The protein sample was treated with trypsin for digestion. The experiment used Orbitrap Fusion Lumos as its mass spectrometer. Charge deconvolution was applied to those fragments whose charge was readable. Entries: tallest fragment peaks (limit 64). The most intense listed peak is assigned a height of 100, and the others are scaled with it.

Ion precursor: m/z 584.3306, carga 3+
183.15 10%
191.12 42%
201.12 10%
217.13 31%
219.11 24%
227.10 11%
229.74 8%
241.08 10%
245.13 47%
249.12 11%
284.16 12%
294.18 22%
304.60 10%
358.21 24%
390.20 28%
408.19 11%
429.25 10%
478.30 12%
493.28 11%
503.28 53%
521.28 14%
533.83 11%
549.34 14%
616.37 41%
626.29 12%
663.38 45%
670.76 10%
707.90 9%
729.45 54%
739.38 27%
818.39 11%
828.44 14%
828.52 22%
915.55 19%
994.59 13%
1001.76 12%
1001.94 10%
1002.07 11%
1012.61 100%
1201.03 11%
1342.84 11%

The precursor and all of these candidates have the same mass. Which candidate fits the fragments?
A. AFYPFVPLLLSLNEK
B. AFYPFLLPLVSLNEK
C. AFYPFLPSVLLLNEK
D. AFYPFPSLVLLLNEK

Pick C, AFYPFLPSVLLLNEK. In terms of matched b and y ions, the counts are 4 for A, 6 for B, 10 for C and 7 for D.

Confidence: almost certain
Peak identities: 191.12 (a2), 217.13 (PF-CO internal), 219.11 (b2), 245.13 (PF internal), 284.16 (PSV internal), 358.21 (PFL internal), 390.20 (y3), 408.19 (FYP internal), 503.28 (y4), 521.28 (YPFL internal), 616.37 (y5), 626.29 (b5), 729.45 (y6), 739.38 (b6), 828.52 (y7), 915.55 (y8), 994.59 (y9-H2O), 1012.61 (y9)